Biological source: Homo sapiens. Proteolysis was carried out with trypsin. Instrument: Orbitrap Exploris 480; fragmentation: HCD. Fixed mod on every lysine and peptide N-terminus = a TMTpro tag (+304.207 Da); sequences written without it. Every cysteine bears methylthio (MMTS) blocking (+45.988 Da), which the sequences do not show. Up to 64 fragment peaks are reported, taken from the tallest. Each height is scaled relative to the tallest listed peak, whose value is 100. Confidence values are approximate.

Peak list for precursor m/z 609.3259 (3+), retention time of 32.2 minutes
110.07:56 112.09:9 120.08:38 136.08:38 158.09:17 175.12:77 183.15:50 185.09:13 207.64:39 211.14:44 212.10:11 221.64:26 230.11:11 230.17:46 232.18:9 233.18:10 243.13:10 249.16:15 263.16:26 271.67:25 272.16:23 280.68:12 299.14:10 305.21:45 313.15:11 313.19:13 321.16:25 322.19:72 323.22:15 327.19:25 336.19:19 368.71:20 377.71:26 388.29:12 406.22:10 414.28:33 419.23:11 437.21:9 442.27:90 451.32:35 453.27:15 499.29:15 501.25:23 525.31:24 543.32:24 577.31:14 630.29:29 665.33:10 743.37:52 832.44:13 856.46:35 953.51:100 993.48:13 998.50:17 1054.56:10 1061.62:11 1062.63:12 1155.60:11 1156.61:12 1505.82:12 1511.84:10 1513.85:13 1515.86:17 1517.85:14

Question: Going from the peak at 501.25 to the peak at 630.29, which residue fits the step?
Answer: The match is glutamate (E): gap 129.04, residue mass 129.04.

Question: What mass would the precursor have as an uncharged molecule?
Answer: (m/z − 1.00728) × 3 = 1824.956 Da.

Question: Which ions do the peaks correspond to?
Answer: H immonium = 110.07 | R-NH3 immonium = 112.09 | Y immonium = 136.08 | y1-NH3 = 158.09 | y1 = 175.12 | int. PL-CO = 183.15 | int. PL = 211.14 | int. TQ-H2O = 212.10 | b1²⁺ = 221.64 | int. TQ = 230.11 | int. IE = 243.13 | b2-H2O²⁺ = 263.16 | b2²⁺ = 272.16 | cleaved tag = 305.21 | y2-NH3 = 321.16 | b3-H2O²⁺ = 327.19 | b3²⁺ = 336.19 | b4-H2O²⁺ = 377.71 | a1 = 414.28 | b1 = 442.27 | int. PLIE = 453.27 | y3 = 501.25 | b2-H2O = 525.31 | b2 = 543.32 | y4 = 630.29 | y5 = 743.37 | y6 = 856.46 | y7 = 953.51 | y8 = 1054.56 | y9 = 1155.60 | y9 isotope = 1156.61

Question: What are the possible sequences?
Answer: HTQTTPLIEYYR
Confidence: 99%

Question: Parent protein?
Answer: Adenylate kinase 2, mitochondrial (AK2, P54819), residues 191 to 202.

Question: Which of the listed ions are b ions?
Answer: b1, b2 and b3.